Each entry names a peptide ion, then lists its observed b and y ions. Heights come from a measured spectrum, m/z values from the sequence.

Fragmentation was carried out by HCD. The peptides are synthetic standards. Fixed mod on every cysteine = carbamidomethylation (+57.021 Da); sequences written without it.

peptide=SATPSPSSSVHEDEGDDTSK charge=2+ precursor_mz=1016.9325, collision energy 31
159.076 232 b2
234.145 148 y2
260.124 264 b3
335.193 263 y3
450.219 154 y4
622.268 140 y6
751.310 207 y7
795.332 985 y15^2+
838.848 155 y16^2+
866.337 193 y8
887.374 999 y17^2+
937.898 239 y18^2+
995.380 229 y9
1132.439 346 y10
1231.507 158 y11
1411.597 131 b14
1589.656 257 y15

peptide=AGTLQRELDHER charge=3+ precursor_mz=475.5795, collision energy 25
129.066 102 b2
175.119 55 y1
221.114 114 y3^2+
230.114 123 b3
278.627 42 y4^2+
304.162 42 y2
335.169 53 y5^2+
343.198 17 b4
441.220 234 y3
477.741 150 y7^2+
541.771 590 y8^2+
556.247 192 y4
561.289 16 b10^2+
598.313 647 y9^2+
625.810 12 b11^2+
648.836 655 y10^2+
669.331 87 y5
677.347 999 y11^2+
756.400 57 b7
798.374 13 y6
984.511 17 b9

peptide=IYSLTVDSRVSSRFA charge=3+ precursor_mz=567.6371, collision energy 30
237.123 7 y2
277.155 98 b2
364.187 32 b3
455.249 154 y8^2+
480.257 4 y4
512.762 27 y9^2+
562.296 57 y10^2+
567.811 18 b10^2+
612.820 161 y11^2+
666.357 8 y6
669.362 115 y12^2+
712.878 999 y13^2+
794.410 302 y14^2+

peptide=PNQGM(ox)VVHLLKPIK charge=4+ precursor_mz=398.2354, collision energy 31
147.113 999 y1
179.128 227 y3^2+
212.103 332 b2
260.197 291 y2
340.162 149 b3
357.250 787 y3
397.183 572 b4
424.789 638 y7^2+
440.211 226 b8^2+
474.324 214 y8^2+
485.345 126 y4
523.858 154 y9^2+
544.218 147 b5
598.429 241 y5
625.886 54 y11^2+
643.287 50 b6
711.513 281 y6
742.355 48 b7
848.572 68 y7
879.414 40 b8

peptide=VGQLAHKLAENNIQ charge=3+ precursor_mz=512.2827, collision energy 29
147.076 999 y1
157.097 40 b2
260.160 54 y2
285.156 149 b3
374.203 4 y3
398.240 31 b4
424.261 20 b8^2+
459.780 15 b9^2+
469.277 28 b5
524.301 41 b10^2+
581.322 131 b11^2+
606.336 54 b6
638.344 728 b12^2+
694.886 154 b13^2+
718.386 14 y13^2+
734.431 26 b7
847.515 33 b8
918.552 30 b9
929.505 4 y8
1047.595 24 b10
1161.637 13 b11
1275.680 18 b12

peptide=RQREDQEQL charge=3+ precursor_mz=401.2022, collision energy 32
132.102 127 y1
221.138 17 b3^2+
285.167 18 b2
285.659 35 b4^2+
343.172 999 b5^2+
407.202 379 b6^2+
471.723 384 b7^2+
535.752 107 b8^2+
685.338 28 b5